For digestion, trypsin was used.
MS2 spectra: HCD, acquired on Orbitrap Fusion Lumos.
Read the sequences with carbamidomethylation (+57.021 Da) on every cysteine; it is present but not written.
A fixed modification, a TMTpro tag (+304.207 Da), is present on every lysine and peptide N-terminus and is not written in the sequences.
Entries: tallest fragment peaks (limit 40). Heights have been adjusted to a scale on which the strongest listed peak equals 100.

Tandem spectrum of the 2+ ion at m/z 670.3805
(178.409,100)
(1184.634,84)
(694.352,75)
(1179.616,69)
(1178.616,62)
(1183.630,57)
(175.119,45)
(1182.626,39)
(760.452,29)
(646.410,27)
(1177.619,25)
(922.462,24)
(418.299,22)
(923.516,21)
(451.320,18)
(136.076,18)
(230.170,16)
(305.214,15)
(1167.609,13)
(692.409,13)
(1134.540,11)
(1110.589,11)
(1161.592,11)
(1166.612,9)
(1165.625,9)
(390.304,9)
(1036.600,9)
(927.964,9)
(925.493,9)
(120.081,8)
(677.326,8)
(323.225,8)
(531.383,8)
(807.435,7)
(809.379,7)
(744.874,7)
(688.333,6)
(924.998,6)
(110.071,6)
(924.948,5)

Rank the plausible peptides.
ILDNYIER, probability 99%

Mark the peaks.
immonium Y 136.076, y1+ 175.119, cleaved tag 305.214, a1+ 390.304, b1+ 418.299, b2+ 531.383, b3+ 646.410, y5-NH3+ 677.326, y5+ 694.352, b4+ 760.452, y6+ 809.379, y7+ 922.462, b5+ 923.516, b6+ 1036.600